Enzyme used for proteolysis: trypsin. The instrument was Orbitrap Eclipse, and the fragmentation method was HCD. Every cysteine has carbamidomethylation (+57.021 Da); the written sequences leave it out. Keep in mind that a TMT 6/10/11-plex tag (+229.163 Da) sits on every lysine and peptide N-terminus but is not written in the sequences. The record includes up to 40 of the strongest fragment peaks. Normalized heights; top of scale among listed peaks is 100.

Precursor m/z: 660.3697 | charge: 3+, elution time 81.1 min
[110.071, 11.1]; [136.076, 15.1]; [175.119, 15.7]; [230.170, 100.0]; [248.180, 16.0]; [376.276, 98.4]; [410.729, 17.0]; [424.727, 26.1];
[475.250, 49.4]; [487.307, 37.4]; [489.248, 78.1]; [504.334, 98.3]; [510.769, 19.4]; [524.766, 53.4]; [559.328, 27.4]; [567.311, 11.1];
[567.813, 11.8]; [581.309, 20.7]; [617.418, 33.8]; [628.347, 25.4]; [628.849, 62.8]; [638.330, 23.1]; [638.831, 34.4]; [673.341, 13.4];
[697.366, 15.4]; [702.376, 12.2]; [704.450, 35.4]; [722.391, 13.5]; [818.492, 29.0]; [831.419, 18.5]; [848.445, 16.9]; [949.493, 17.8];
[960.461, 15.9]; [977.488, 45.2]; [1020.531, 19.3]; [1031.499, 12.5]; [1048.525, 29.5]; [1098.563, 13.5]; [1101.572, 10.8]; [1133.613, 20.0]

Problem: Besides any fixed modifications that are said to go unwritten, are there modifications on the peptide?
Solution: Negative.

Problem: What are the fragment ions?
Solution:
  230.170 tag ion
  376.276 y1
  424.727 b5 2+
  487.307 y2-NH3
  489.248 b6 2+
  504.334 y2
  524.766 b7 2+
  581.309 b8 2+
  617.418 y3
  638.330 b9 2+
  638.831 b9 2+ 13C
  702.376 b4-NH3
  704.450 y4
  818.492 y5
  831.419 b5-NH3
  848.445 b5
  949.493 a6
  960.461 b6-NH3
  977.488 b6
  1020.531 a7
  1031.499 b7-NH3
  1048.525 b7

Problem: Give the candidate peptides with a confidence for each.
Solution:
1. REFGEEALNSLQK (prob. 99%)

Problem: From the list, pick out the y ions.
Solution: y1, y2, y3, y4 and y5.

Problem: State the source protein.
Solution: ADP-ribose pyrophosphatase, mitochondrial (Nudt9, Q8BVU5), residues 229 to 241.

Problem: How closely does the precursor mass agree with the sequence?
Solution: We calculate m/z 660.3703, so the error is -0.8 ppm.

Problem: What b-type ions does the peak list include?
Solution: b5, b6, b7, b8 and b9.